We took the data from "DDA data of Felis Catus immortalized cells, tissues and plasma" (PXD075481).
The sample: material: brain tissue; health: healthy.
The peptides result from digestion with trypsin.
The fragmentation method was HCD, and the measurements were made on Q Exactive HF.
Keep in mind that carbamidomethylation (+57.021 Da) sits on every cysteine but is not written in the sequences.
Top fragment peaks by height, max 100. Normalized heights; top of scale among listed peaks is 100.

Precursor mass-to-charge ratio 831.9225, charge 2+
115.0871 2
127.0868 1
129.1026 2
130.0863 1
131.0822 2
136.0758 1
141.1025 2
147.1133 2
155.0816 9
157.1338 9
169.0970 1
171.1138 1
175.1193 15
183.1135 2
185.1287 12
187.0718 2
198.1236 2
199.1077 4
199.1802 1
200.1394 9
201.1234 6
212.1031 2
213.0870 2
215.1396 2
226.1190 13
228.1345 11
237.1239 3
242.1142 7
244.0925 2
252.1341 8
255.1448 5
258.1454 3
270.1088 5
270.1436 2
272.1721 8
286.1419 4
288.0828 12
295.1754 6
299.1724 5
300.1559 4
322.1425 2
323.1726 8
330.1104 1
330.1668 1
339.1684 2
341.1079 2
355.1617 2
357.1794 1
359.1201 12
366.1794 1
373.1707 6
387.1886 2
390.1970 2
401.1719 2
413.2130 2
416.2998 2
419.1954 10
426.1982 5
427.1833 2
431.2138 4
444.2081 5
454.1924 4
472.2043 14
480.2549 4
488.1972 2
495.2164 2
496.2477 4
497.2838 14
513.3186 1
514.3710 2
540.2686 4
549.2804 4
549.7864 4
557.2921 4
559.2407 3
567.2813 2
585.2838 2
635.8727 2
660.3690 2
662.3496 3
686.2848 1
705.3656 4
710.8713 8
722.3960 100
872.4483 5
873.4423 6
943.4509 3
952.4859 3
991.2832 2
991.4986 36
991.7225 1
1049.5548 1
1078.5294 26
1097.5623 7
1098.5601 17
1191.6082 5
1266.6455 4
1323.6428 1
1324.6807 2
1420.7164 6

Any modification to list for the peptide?
None to report.

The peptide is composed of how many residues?
It has 16 residues.

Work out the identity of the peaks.
175.1193 is y1 +R, 272.1721 is y2 +P, 497.2838 is y4 +PQ, 722.3960 is y6 +PQ, 991.4986 is y9 +PGD, 496.2477 is y9 2+, 1078.5294 is y10 +S, 1191.6082 is y11 +I, 185.1287 is b2 +LA, 300.1559 is b3 +D, 357.1794 is b4 +G, 472.2043 is b5 +D, 585.2838 is b6 +I, 255.1448 is y2-NH3, 480.2549 is y4-NH3, 705.3656 is y6-NH3, 339.1684 is b4-H2O, 454.1924 is b5-H2O, 567.2813 is b6-H2O, 157.1338 is a2, 444.2081 is a5, 557.2921 is a6, 127.0868 is PG-CO internal, 155.0816 is PG internal, 183.1135 is IS-H2O internal, 187.0718 is AD internal, 198.1236 is PQ-CO internal, 201.1234 is IS internal, 213.0870 is DP internal, 226.1190 is PQ internal, 242.1142 is SPG internal, 244.0925 is ADG internal, 270.1088 is PGD internal, 286.1419 is GDI internal, 288.0828 is DGD internal, 323.1726 is PQP internal, 359.1201 is ADGD internal, 373.1707 is GDIS internal

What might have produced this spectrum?
LADGDISPGDPQPQPR (90%)